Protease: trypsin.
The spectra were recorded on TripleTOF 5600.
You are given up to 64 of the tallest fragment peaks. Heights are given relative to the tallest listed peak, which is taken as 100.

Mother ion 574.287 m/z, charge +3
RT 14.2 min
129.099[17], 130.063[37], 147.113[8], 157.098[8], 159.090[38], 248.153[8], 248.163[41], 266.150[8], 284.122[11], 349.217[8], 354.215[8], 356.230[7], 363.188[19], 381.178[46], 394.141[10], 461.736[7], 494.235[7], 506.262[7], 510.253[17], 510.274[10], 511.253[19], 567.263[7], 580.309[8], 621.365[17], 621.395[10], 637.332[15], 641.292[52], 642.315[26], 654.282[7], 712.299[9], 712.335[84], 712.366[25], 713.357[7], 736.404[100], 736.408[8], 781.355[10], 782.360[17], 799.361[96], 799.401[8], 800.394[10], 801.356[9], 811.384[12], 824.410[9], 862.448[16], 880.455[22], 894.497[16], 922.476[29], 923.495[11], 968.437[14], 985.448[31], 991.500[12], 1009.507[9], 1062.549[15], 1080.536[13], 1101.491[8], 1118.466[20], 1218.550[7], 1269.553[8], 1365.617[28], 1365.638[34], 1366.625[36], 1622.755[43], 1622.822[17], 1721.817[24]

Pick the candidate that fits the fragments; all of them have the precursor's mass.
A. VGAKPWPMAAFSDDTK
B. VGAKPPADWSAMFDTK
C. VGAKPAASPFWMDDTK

Answer: B
Matching b and y ions: 9 for A, 18 for B and 7 for C.

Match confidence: 0.99
Ions assigned:
y1	147.113
y2	248.163
y3	363.188
y4	510.253
y5	641.292
y6	712.335
y7	799.361
y8	985.448
y12	1365.617
y15++	811.384
b2	157.098
b4	356.230
b7	621.365
b8	736.404
b9	922.476
b9++	461.736
b10	1009.507
b11	1080.536
y7-H2O	781.355
y8-NH3	968.437
b10-H2O	991.500
b11-H2O	1062.549
internal PPA	266.150
internal PAD	284.122
internal GAKP	354.215
internal PPAD	381.178
internal MFD	394.141
internal PPADWS	654.282
immonium W	159.090
y12 isotope	1366.625